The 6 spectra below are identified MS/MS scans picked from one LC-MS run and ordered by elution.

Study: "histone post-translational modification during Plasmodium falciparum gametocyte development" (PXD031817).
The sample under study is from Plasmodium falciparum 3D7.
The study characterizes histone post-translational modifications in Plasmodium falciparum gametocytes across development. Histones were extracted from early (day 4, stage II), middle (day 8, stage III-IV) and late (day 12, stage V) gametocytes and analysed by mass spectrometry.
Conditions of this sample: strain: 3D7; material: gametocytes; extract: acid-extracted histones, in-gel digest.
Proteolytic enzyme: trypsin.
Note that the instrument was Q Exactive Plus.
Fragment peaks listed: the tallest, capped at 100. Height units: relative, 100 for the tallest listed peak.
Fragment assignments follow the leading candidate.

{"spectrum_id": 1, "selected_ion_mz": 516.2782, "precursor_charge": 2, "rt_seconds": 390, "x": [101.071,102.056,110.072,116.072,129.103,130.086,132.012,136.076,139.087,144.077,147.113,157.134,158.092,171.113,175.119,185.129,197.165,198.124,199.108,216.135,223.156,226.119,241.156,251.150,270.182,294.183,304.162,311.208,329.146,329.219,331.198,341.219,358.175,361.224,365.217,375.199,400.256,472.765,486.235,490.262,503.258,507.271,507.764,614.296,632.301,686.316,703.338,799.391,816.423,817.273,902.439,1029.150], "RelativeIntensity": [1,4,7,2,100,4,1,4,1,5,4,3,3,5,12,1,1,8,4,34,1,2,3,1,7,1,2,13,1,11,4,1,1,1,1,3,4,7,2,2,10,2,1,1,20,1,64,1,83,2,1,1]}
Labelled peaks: {"175.119": "y1 +R", "304.162": "y2 +E", "375.199": "y3 +A", "503.258": "y4 +Q", "632.301": "y5 +E", "703.338": "y6 +A", "816.423": "y7 +L", "472.765": "y8^2 +K", "216.135": "b2 +SK", "329.219": "b3 +L", "400.256": "b4 +A", "158.092": "y1-17", "358.175": "y3-17", "486.235": "y4-17", "614.296": "y5-18", "686.316": "y6-17", "799.391": "y7-17", "198.124": "b2-18", "199.108": "b2-17", "311.208": "b3-18", "507.271": "prec-18^2", "507.764": "prec-17^2", "157.134": "internal LA-28", "185.129": "internal LA", "329.146": "internal AEQ", "101.071": "Q immonium", "102.056": "E immonium"}
First choice: SKLAEQAER
Confidence: 0.99
Other candidates: none
Calculated mass: 1030.5407 Da

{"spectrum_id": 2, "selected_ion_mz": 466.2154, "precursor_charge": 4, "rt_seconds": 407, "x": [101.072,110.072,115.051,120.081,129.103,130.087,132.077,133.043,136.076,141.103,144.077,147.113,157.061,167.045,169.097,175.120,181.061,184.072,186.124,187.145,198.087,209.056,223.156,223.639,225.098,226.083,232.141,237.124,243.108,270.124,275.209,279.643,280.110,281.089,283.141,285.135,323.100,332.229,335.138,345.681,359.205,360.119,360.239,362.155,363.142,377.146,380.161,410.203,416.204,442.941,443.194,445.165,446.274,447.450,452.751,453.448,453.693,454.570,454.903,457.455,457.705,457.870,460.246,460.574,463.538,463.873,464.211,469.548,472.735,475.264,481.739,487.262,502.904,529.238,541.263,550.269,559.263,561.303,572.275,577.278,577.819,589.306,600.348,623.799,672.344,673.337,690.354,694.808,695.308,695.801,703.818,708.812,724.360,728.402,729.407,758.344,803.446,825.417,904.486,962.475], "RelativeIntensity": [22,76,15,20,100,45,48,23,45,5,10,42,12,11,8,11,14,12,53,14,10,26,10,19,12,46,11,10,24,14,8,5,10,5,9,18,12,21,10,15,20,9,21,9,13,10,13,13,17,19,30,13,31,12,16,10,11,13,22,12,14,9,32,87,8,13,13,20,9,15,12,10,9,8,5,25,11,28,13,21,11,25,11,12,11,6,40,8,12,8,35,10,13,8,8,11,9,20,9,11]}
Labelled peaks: {"147.113": "y1 +K", "275.209": "y2 +K", "332.229": "y3 +G", "446.274": "y4 +N", "223.639": "y4^2", "561.303": "y5 +D", "724.360": "y6 +Y", "825.417": "y7 +T", "962.475": "y8 +H", "481.739": "y8^2", "550.269": "y9^2 +H", "623.799": "y10^2 +F", "416.204": "y10^3", "703.818": "y11^2 +C(+57.02)", "469.548": "y11^3", "243.108": "b2 +NQ", "380.161": "b9^3", "129.103": "y1-18", "130.087": "y1-17", "472.735": "y8-18^2", "541.263": "y9-18^2", "694.808": "y11-18^2", "695.308": "y11-17^2", "225.098": "b2-18", "226.083": "b2-17", "445.165": "internal C(+57.02)FH", "101.072": "Q immonium", "110.072": "H immonium", "120.081": "F immonium", "133.043": "C(cam) immonium", "136.076": "Y immonium"}
First choice: NQNVC(+57.02)FHHTYDNGKK
Confidence: 0.99
Other candidates: none
Calculated mass: 1860.8326 Da

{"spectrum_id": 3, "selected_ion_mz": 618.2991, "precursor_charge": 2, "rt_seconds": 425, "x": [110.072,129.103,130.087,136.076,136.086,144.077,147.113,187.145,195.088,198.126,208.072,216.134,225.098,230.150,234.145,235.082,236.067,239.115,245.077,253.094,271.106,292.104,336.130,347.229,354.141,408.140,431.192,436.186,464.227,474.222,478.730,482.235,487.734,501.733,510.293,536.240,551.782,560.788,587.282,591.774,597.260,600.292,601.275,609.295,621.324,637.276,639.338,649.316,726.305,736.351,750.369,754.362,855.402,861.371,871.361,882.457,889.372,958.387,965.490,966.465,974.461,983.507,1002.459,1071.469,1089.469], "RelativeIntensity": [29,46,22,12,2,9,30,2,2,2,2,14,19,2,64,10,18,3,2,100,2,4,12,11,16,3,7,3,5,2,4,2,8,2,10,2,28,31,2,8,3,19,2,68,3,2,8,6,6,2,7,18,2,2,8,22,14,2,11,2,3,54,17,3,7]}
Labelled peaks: {"147.113": "y1 +K", "234.145": "y2 +S", "347.229": "y3 +L", "510.293": "y4 +Y", "639.338": "y5 +E", "754.362": "y6 +D", "882.457": "y7 +K", "983.507": "y8 +T", "560.788": "y9^2 +H", "253.094": "b2 +DH", "354.141": "b3 +T", "482.235": "b4 +K", "597.260": "b5 +D", "726.305": "b6 +E", "889.372": "b7 +Y", "1002.459": "b8 +L", "501.733": "b8^2", "129.103": "y1-18", "130.087": "y1-17", "216.134": "y2-18", "621.324": "y5-18", "736.351": "y6-18", "965.490": "y8-18", "551.782": "y9-18^2", "235.082": "b2-18", "336.130": "b3-18", "464.227": "b4-18", "871.361": "b7-18", "436.186": "b7-18^2", "1071.469": "b9-18", "536.240": "b9-18^2", "225.098": "a2", "861.371": "a7", "974.461": "a8", "609.295": "prec-18^2", "230.150": "internal TK", "239.115": "internal HT", "245.077": "internal DE", "408.140": "internal DEY", "474.222": "internal TKDE", "110.072": "H immonium", "136.076": "Y immonium"}
First choice: DHTKDEYLSK
Confidence: 0.99
Other candidates: none
Calculated mass: 1234.5830 Da

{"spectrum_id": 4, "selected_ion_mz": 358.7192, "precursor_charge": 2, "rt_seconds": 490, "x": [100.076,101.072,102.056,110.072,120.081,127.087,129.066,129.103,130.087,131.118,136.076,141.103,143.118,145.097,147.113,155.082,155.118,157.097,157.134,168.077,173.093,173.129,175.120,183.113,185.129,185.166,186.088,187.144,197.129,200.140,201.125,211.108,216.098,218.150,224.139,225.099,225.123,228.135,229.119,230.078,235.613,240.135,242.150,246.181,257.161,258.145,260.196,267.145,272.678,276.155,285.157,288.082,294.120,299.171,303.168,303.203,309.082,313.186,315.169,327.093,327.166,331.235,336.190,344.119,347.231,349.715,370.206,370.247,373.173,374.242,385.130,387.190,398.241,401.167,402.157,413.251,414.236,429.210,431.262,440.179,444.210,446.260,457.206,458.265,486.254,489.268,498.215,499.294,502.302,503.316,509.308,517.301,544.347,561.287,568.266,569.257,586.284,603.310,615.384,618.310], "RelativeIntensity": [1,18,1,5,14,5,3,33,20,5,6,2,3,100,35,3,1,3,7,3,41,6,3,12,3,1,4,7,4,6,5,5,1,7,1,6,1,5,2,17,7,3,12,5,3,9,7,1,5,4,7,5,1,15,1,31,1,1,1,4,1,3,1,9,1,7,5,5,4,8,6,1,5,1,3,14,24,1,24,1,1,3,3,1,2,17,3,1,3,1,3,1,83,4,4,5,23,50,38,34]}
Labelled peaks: {"147.113": "y1 +K", "246.181": "y2 +V", "303.203": "y3 +G", "431.262": "y4 +Q", "544.347": "y5 +I", "272.678": "y5^2", "615.384": "y6 +A", "173.093": "b2 +TA", "414.236": "b4 +IQ", "129.103": "y1-18", "130.087": "y1-17", "413.251": "y4-18", "155.082": "b2-18", "145.097": "a2", "349.715": "prec-18^2", "157.097": "internal GV", "157.134": "internal AI-28", "185.129": "internal AI", "186.088": "internal QG", "242.150": "internal IQ", "285.157": "internal QGV", "299.171": "internal IQG", "313.186": "internal AIQ", "370.206": "internal AIQG", "398.241": "internal IQGV", "101.072": "Q immonium"}
First choice: TAIQGVK
Confidence: 0.99
Other candidates: none
Calculated mass: 715.4228 Da

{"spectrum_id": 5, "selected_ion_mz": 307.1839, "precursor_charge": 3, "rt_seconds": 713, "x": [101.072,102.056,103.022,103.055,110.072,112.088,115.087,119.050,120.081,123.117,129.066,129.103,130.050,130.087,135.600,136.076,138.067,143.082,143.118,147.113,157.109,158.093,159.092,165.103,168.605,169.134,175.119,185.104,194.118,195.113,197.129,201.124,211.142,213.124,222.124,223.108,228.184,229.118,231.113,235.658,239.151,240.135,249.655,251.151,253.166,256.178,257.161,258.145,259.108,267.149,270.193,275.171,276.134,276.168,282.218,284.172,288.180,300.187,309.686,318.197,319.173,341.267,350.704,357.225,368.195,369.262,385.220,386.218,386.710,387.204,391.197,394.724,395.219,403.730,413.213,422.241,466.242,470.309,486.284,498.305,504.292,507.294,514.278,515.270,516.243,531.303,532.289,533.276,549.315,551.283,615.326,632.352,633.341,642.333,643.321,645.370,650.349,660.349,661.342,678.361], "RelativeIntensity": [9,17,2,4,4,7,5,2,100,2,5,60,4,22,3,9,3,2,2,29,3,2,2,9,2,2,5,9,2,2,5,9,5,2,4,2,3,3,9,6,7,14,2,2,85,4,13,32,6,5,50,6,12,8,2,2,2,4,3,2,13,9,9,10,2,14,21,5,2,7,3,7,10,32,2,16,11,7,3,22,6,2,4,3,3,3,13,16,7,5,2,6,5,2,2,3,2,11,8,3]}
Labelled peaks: {"147.113": "y1 +K", "275.171": "y2 +Q", "422.241": "y3 +F", "551.283": "y4 +E", "650.349": "y5 +V", "403.730": "y6^2 +R", "270.193": "b2 +IR", "135.600": "b2^2", "369.262": "b3 +V", "498.305": "b4 +E", "249.655": "b4^2", "645.370": "b5 +F", "129.103": "y1-18", "130.087": "y1-17", "257.161": "y2-18", "258.145": "y2-17", "533.276": "y4-18", "394.724": "y6-18^2", "395.219": "y6-17^2", "253.166": "b2-17", "341.267": "a3", "470.309": "a4", "201.124": "internal VE-28", "228.184": "internal RV-28", "229.118": "internal VE", "256.178": "internal RV", "276.134": "internal FQ", "385.220": "internal RVE", "532.289": "internal RVEF", "101.072": "Q immonium", "102.056": "E immonium", "112.088": "R-17 immonium", "120.081": "F immonium"}
First choice: IRVEFQK
Confidence: 0.99
Other candidates: none
Calculated mass: 918.5287 Da

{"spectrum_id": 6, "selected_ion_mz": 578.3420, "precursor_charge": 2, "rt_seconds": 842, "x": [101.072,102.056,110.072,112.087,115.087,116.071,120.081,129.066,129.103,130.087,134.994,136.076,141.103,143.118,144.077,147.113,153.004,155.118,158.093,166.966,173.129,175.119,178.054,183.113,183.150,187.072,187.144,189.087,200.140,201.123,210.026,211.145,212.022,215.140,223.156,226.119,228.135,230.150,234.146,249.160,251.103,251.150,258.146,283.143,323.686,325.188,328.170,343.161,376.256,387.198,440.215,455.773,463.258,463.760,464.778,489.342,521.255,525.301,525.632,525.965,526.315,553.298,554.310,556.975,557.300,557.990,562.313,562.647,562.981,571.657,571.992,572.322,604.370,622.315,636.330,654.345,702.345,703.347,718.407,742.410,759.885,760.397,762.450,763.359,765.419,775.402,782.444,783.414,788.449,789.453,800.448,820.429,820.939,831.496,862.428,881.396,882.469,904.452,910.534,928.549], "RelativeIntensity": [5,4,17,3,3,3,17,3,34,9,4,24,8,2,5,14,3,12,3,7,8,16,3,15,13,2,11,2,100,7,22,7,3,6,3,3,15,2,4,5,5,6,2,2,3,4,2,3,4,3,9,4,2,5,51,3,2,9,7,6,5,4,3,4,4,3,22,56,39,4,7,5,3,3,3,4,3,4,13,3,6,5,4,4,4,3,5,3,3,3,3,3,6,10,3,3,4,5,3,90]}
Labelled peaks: {"147.113": "y1 +K", "376.256": "y3 +TK", "489.342": "y4 +I", "604.370": "y5 +D", "718.407": "y6 +N", "831.496": "y7 +L", "928.549": "y8 +P", "464.778": "y8^2", "228.135": "b2 +NI", "325.188": "b3 +P", "129.103": "y1-18", "130.087": "y1-17", "910.534": "y8-18", "455.773": "y8-18^2", "200.140": "a2", "343.161": "internal LND", "440.215": "internal PLND", "553.298": "internal PLNDI", "654.345": "internal PLNDIT"}
First choice: NIPLNDITKK
Confidence: 0.99
Other candidates: none
Calculated mass: 1154.6659 Da